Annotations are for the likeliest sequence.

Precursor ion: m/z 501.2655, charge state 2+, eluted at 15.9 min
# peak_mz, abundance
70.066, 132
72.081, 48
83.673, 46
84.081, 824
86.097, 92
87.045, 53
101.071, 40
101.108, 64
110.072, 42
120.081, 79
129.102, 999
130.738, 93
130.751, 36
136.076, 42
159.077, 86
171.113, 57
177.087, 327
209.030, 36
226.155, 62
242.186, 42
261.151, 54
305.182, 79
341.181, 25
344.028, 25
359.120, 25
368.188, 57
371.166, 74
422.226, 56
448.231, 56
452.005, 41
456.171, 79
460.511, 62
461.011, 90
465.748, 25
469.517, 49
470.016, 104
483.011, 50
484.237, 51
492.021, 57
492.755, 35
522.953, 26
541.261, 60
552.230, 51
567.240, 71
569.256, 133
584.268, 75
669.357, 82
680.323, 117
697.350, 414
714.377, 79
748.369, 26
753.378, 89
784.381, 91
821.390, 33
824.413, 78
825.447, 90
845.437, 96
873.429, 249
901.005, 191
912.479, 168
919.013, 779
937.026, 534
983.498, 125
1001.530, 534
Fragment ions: 177.09: y2 +SA, 305.18: y3 +K, 873.43: y8, 226.16: b2 +KP, 341.18: b3 +D, 584.27: b5 +EN, 697.35: b6 +L, 825.45: b7 +K, 912.48: b8 +S, 159.08: y2-H2O, 567.24: b5-NH3, 680.32: b6-NH3, 448.23: b8-NH3^2+, 101.11: a1, 669.36: a6, 492.76: parent-NH3^2+, 1001.53: parent, 359.12: internal DEN, 456.17: internal PDEN, 569.26: internal PDENL, 70.07: P immonium, 84.08: K-NH3 immonium, 86.10: L/I immonium
Shortlist:
* KPDENLKSA - 99%
Formula: C42H72N12O16 | Mass error: -2.5 ppm | Intensity explained: 45% | Backbone bonds with an ion: 7 of 8 | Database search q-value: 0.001 | Source protein: Myosin light chain kinase, smooth muscle (MYLK, Q15746) | Protein positions: 1054-1062 | Stretches of unproven order: E4-N5

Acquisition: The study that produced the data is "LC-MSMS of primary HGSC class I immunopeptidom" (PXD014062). Source organism: Homo sapiens. Recorded for this sample: material: ovarian tumor tissue; clinical group: high-grade serous ovarian carcinoma; extract: MHC class I immunoprecipitated peptides (W6/32). Prep note: protease digestion skipped. Spectra were acquired on Q Exactive HF.